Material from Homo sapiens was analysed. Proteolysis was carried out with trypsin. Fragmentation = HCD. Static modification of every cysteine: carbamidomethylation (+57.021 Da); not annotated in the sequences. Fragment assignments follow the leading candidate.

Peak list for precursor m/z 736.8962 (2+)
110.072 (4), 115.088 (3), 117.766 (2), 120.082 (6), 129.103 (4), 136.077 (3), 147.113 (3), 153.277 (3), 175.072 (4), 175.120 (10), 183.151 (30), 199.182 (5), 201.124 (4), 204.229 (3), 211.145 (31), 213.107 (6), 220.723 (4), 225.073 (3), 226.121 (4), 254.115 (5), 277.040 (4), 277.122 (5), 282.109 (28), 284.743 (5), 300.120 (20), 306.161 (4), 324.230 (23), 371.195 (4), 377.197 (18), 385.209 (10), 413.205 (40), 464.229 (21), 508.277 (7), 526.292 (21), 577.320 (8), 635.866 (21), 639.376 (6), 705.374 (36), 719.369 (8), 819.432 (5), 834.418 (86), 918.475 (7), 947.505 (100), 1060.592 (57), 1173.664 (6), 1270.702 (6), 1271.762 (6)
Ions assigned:
m/z 175.072: a2
m/z 175.120: y1
m/z 183.151: int. PL-CO
m/z 201.124: int. IS
m/z 211.145: int. PL
m/z 282.109: b3-H2O
m/z 300.120: b3
m/z 306.161: y2
m/z 324.230: int. PLL
m/z 371.195: int. LQ(deam)Q
m/z 377.197: y3
m/z 385.209: a4
m/z 413.205: b4
m/z 464.229: y4
m/z 508.277: b5-H2O
m/z 526.292: b5
m/z 577.320: y5
m/z 635.866: y11(2+)
m/z 639.376: b6
m/z 705.374: y6
m/z 834.418: y7
m/z 947.505: y8
m/z 1060.592: y9
m/z 1173.664: y10
Possible sequences:
#1 DSPLLLQ(deam)QISAMR (prob. 99%)
Modifications: deamidation on Q7; Chemical formula: C63H109N17O21S; Calculated mass: 1471.7705 Da; From protein: Dynactin subunit 1 (DCTN1, Q14203); Protein's organism: Homo sapiens; Residues the ladder does not order: D1-S2